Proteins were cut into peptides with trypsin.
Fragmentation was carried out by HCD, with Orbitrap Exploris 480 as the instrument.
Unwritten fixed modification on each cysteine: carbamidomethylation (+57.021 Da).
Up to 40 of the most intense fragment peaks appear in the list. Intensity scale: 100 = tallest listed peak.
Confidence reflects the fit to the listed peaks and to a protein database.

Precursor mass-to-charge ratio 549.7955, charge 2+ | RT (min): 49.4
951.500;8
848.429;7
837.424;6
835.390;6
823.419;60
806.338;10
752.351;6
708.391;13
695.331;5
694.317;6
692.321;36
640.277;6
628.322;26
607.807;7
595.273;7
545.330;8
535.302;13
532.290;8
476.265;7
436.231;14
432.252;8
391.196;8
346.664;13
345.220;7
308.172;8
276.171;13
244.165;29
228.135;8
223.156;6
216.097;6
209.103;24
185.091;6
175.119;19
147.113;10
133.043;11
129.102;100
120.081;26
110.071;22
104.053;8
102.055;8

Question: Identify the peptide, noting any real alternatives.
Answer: FKDYISTPK
Match confidence: 0.99

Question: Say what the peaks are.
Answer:
120.08	immonium F
129.10	y1-H2O
147.11	y1
244.17	y2
276.17	b2
345.22	y3
391.20	b3
432.25	y4
476.27	y8++
545.33	y5
708.39	y6
823.42	y7
837.42	b7-H2O
951.50	y8
Apparently also in the isolation window: AHVQVCGTTPCM(ox)LR (3+, m/z 549.25): y1 175.12, b2 209.10, b3 308.17, b4 436.23, b5 535.30, y4 595.27, y5 692.32, b6 695.33, b7 752.35